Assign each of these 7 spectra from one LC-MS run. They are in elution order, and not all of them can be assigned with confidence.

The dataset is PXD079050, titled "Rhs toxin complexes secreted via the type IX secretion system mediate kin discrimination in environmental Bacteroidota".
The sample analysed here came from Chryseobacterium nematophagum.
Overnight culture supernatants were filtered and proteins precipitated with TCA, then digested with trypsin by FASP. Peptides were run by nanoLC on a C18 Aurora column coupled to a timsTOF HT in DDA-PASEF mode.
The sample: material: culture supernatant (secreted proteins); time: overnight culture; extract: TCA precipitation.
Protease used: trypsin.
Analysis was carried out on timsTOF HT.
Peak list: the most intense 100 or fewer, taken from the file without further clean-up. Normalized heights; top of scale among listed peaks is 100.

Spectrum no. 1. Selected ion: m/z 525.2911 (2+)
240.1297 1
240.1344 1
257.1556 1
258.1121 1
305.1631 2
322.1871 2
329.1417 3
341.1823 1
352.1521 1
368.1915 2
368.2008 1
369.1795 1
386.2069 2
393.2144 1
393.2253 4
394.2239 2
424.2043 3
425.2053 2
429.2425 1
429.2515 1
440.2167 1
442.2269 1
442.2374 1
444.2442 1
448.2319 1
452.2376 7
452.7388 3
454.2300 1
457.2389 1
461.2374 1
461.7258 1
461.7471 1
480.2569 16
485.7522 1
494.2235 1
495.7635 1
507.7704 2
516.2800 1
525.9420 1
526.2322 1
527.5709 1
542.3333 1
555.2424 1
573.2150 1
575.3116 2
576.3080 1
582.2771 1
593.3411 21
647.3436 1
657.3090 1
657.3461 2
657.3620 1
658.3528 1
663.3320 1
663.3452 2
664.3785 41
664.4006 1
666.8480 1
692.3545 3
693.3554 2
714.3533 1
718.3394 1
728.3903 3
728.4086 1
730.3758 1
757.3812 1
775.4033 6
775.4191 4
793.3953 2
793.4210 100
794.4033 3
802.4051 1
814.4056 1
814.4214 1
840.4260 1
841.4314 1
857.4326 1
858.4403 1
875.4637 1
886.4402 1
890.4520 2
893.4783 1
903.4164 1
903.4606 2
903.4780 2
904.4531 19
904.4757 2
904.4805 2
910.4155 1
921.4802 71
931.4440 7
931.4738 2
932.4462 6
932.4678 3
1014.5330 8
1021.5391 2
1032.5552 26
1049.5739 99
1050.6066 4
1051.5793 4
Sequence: KQEALSAFR
Match confidence: high
Competing matches: none
PTMs: none | Mass error: +1.1 ppm | Taxon: Chryseobacterium nematophagum
Peak annotations: 240.1344 [b2-NH3]; 305.1631 [y2-NH3]; 322.1871 [y2]; 368.1915 [b3-H2O]; 369.1795 [b3-NH3]; 386.2069 [b3]; 393.2253 [y3]; 440.2167 [b4-NH3]; 442.2269 [internal-QEAL]; 452.2376 [y8-H2O^2]; 452.7388 [y8-H2O^2 M+1]; 457.2389 [b4]; 480.2569 [y4]; 593.3411 [y5]; 657.3620 [b6]; 664.3785 [y6]; 728.3903 [b7]; 775.4033 [y7-H2O]; 793.4210 [y7]; 858.4403 [b8-NH3]; 875.4637 [b8]; 903.4606 [y8-H2O]; 904.4531 [y8-NH3]; 921.4802 [y8]; 1049.5739 [parent]

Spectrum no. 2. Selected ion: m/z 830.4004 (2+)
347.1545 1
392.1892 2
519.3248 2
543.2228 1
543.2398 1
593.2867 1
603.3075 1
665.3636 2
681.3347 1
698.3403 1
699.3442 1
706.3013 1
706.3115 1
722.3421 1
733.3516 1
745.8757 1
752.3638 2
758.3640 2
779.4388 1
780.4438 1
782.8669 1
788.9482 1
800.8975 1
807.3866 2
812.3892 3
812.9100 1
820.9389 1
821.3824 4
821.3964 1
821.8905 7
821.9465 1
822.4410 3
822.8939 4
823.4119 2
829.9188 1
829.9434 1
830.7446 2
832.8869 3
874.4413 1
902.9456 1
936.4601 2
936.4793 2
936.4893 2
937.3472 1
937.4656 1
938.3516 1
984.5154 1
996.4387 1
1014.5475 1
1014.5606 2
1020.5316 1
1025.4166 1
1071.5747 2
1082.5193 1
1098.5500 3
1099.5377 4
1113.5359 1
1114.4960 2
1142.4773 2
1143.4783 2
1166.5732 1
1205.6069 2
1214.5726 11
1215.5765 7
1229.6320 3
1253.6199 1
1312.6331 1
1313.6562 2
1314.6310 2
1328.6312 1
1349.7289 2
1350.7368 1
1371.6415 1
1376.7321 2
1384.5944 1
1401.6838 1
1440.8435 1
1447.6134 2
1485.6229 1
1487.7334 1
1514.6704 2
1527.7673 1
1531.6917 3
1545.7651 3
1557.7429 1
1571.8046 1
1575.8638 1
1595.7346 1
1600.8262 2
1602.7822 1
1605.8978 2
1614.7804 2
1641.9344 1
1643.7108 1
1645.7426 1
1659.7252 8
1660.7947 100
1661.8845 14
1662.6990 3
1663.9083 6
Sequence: GTTSVDYNDYNAVIK
Match confidence: fairly high
Competing matches: none
PTMs: none | Mass error: +4.5 ppm | Taxon: Chryseobacterium nematophagum
Peak annotations: 347.1545 [b4]; 543.2398 [b6-H2O]; 706.3013 [b7-H2O]; 821.3964 [parent-H2O^2]; 821.8905 [parent-NH3^2]; 822.4410 [y7]; 936.4793 [y8]; 1082.5193 [y9-NH3]; 1099.5377 [y9]; 1214.5726 [y10]; 1215.5765 [y10 M+1]; 1313.6562 [y11]; 1602.7822 [y14]

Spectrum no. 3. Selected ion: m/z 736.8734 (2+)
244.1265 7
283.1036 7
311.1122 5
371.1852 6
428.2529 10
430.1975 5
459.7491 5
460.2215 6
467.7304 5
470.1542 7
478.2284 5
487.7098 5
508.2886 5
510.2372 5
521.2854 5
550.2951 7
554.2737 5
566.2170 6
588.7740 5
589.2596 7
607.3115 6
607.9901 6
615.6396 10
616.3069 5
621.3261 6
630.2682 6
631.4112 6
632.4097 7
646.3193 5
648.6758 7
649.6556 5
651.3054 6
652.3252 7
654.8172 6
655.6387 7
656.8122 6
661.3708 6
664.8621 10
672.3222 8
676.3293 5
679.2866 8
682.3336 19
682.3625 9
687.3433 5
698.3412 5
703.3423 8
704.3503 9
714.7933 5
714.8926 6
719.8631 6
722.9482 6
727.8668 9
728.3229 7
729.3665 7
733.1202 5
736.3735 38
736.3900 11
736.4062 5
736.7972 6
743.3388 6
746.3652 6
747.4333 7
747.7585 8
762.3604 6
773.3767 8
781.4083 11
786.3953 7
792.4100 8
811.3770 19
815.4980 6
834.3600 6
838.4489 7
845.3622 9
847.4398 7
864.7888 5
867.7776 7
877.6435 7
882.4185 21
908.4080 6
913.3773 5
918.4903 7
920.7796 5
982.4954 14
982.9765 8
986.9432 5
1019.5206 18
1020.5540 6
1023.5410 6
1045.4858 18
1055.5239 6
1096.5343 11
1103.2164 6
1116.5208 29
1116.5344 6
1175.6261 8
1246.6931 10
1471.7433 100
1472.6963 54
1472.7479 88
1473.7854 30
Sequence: LSGVAYAEGFTTEK
Match confidence: fairly high
Competing matches: none
PTMs: none | Mass error: +8.7 ppm | Taxon: Chryseobacterium nematophagum
Peak annotations: 428.2529 [b5]; 607.3115 [y5-H2O]; 682.3336 [y6]; 727.8668 [parent-H2O^2]; 773.3767 [b8-H2O]; 811.3770 [y7]; 882.4185 [y8]; 1045.4858 [y9]; 1096.5343 [b11]; 1116.5208 [y10]

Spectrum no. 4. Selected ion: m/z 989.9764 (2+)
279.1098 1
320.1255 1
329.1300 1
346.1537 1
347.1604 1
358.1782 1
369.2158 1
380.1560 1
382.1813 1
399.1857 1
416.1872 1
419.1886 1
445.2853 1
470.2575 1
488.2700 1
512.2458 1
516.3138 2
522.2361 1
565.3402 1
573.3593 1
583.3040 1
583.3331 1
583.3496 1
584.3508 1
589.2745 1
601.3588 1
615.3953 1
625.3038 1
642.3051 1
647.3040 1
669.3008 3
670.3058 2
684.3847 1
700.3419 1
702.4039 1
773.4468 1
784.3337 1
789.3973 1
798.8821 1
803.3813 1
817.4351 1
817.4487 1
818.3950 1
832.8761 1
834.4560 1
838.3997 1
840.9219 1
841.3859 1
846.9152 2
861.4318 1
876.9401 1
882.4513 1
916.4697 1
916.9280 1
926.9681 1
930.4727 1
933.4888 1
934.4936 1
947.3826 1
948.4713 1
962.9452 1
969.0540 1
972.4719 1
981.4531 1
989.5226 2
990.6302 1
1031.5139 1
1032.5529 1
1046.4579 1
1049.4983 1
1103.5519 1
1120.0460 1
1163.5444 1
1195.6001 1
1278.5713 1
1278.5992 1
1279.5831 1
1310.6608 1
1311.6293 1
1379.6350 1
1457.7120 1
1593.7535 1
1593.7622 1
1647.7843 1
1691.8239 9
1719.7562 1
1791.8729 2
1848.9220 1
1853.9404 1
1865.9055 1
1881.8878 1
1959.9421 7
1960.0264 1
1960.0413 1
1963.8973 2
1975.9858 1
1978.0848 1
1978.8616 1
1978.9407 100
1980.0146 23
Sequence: GETPHFDYVC[+57.0215]SAVAQGIK
Match confidence: fairly high
Competing matches: none
PTMs: carbamidomethylation on C10 | Mass error: +6.5 ppm | Taxon: Chryseobacterium nematophagum
Peak annotations: 516.3138 [y5]; 522.2361 [b5]; 647.3040 [y12-NH3^2]; 669.3008 [b6]; 670.3058 [b6 M+1]; 773.4468 [y8]; 784.3337 [b7]; 916.4697 [y9-NH3]; 916.9280 [b17^2]; 933.4888 [y9]; 934.4936 [y9 M+1]; 947.3826 [b8]; 981.4531 [parent-NH3^2]; 1032.5529 [y10]; 1046.4579 [b9]; 1195.6001 [y11]; 1457.7120 [y13]; 1691.8239 [y15]; 1719.7562 [b16]; 1978.9407 [parent]
Another precursor seems to contribute: LTTATLTDNTSTLDIDER (2+, m/z 990.49): 419.1886 [y3]; 488.2700 [b5]; 601.3588 [b6]; 702.4039 [b7]; 817.4351 [b8]; 861.4318 [y7]; 948.4713 [y8]; 1379.6350 [y12]; 1593.7622 [y14]

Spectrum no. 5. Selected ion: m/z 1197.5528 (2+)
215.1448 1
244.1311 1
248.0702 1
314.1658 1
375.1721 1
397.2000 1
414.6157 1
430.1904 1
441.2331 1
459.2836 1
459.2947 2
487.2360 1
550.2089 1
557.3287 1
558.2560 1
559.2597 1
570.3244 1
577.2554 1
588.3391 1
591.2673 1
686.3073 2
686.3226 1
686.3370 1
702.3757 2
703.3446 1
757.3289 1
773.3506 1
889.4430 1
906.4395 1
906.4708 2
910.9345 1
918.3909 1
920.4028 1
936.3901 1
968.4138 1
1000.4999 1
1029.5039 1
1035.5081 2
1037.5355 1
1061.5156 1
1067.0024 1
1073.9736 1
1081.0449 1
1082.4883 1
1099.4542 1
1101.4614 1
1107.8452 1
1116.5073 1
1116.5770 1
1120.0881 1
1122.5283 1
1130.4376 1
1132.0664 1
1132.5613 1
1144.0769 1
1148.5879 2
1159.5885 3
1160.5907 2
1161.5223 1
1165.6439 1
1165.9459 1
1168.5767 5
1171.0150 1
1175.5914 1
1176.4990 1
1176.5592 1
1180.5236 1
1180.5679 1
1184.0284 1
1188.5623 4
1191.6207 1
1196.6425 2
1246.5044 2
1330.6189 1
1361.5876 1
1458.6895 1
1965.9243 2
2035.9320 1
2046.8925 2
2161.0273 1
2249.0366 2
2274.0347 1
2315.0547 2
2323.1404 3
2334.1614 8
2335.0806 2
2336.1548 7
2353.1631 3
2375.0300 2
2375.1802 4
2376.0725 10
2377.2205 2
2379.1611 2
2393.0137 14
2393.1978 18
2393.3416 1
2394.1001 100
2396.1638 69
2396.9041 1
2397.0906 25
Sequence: TDAAAQQSYYM[+15.9949]IEGFNEALQK
Match confidence: fairly high
Competing matches: none
PTMs: oxidation on M11 | Mass error: +2.7 ppm | Taxon: Chryseobacterium nematophagum
Peak annotations: 430.1904 [b5]; 459.2947 [y4]; 558.2560 [b6]; 570.3244 [y5-H2O]; 588.3391 [y5]; 686.3073 [b7]; 702.3757 [y6]; 773.3506 [b8]; 889.4430 [y8-NH3]; 906.4708 [y8]; 918.3909 [b9-H2O]; 936.3901 [b9]; 1035.5081 [y9]; 1099.4542 [b10]; 1148.5879 [y10]; 1188.5623 [parent-H2O^2]; 1246.5044 [b11]; 1458.6895 [y12]; 2035.9320 [y17]; 2161.0273 [y19-NH3]; 2394.1001 [parent]

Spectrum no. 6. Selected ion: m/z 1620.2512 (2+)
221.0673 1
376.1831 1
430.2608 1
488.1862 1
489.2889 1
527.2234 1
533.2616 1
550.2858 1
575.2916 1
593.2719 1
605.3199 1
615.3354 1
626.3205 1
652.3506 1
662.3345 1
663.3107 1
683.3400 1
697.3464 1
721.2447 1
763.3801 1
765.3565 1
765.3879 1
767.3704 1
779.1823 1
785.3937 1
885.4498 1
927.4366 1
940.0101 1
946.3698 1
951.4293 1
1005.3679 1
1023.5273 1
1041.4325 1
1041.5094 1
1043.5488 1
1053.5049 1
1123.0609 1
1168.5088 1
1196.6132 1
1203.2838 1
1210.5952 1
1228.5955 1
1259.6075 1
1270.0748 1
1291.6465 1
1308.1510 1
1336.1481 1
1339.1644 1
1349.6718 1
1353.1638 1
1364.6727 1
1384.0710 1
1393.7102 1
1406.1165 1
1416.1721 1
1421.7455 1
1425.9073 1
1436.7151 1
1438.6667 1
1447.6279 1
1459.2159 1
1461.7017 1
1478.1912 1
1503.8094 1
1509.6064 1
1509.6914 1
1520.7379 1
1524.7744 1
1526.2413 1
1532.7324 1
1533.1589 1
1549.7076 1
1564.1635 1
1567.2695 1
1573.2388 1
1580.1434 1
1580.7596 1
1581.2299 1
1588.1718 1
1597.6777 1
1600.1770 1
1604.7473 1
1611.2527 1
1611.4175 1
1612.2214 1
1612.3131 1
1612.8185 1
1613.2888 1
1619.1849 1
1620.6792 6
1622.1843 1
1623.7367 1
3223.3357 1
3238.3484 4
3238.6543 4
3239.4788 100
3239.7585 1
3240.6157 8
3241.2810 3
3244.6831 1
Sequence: LGNINNASTGVWAYAPNYYEDYTGANC[+57.0215]LK
Match confidence: low
Competing matches: none
Peak annotations: 626.3205 [b6]; 662.3345 [y6]; 763.3801 [y7]; 767.3704 [b8-NH3]; 885.4498 [b9]; 1023.5273 [b11-H2O]; 1210.5952 [b12-NH3]; 1461.7017 [b14]; 1478.1912 [y26^2]; 1532.7324 [b15]; 1611.2527 [parent-H2O^2]; 3239.4788 [parent]

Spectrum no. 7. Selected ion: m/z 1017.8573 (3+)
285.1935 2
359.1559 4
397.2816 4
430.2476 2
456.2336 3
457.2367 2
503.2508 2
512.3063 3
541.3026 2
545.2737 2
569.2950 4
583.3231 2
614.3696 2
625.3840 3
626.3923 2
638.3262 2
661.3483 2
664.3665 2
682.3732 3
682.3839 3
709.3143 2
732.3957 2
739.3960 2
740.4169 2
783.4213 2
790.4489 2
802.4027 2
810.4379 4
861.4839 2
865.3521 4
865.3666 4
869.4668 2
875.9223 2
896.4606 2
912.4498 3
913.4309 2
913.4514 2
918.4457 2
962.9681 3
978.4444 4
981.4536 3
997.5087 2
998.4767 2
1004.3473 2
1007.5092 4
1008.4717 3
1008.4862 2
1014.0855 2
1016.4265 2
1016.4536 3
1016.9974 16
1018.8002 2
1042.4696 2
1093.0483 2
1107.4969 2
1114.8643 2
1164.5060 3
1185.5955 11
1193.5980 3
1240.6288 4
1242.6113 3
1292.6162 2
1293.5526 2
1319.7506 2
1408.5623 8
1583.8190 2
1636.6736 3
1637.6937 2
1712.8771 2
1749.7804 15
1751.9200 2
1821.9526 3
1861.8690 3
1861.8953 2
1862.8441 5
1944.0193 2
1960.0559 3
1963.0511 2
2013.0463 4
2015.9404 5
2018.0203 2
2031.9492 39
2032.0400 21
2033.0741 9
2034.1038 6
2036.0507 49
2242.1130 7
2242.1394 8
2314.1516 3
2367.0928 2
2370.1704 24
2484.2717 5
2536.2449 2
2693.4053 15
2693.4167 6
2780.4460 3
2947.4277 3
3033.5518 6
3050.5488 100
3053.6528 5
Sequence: VGDSPIIGAGLFVDNEVGAATATGHGEEVIR
Match confidence: fairly high
Competing matches: none
PTMs: none | Mass error: +6.3 ppm
Peak annotations: 359.1559 [b4]; 541.3026 [a6]; 569.2950 [b6]; 664.3665 [b7-H2O]; 682.3732 [b7]; 739.3960 [b8]; 810.4379 [b9]; 896.4606 [y8]; 913.4309 [y18^2]; 962.9681 [y19^2]; 997.5087 [y9]; 1093.0483 [y21^2]; 1185.5955 [y24^2]; 1240.6288 [y12]; 2242.1130 [y22]; 2370.1704 [y24]; 2536.2449 [b27]; 2693.4053 [y27]; 2780.4460 [y28]